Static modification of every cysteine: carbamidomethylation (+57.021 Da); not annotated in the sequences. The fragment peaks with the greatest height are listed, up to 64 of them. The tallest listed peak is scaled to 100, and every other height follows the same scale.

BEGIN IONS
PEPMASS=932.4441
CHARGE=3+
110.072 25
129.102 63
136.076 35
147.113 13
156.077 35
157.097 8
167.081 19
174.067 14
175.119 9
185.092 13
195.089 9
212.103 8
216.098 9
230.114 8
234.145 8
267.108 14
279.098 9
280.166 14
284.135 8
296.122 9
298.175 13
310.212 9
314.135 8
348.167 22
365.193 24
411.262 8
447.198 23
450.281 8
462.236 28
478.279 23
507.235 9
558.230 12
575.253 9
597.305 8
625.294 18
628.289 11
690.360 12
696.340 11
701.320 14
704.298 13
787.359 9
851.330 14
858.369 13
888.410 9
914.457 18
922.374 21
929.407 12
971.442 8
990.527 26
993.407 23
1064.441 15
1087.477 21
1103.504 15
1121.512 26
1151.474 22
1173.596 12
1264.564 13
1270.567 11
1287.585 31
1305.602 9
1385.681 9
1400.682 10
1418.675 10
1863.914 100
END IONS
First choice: EYKPTDATTNPSLILSAAAM(+15.99)EQYQH [0.99]
Modifications: oxidation on M20
Chemical formula: C121H187N31O43S
Intensity explained: 49%
Measured neutral mass: 2794.310 Da
Peptide ends: one end was not made by the enzyme
Stretches of unproven order: E1-N10, P11-S12
Labelled peaks:
imm. H 110.072
imm. Y 136.076
y1 156.077
SAA-H2O internal 212.103
SAA internal 230.114
y2-NH3 267.108
PSL-H2O internal 280.166
y2 284.135
PTD-H2O internal 296.122
PSL internal 298.175
PTD internal 314.135
PSLI internal 411.262
y3 447.198
y4-NH3 558.230
y4 575.253
b13-NH3^2+ 701.320
y5 704.298
b7-H2O 787.359
y6 851.330
y7-CH4SO 858.369
b8-H2O 888.410
y7 922.374
y8-CH4SO 929.407
y8 993.407
y9 1064.441
y10-CH4SO 1087.477
b10-H2O 1103.504
b10 1121.512
y10 1151.474
y11 1264.564
b12-H2O 1287.585
b12 1305.602
b13-H2O 1400.682
b13 1418.675

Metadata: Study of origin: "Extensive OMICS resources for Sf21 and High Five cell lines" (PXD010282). The study covers Spodoptera frugiperda and Trichoplusia ni. Sample details: strain: Sf21; material: cells; extract: tryptic peptides, high pH reversed-phase prefractionated; method: MaxQuant Andromeda peak list, HCD FTMS. Digestion was done with trypsin. The software merged each recognised isotope cluster into one peak at charge 1.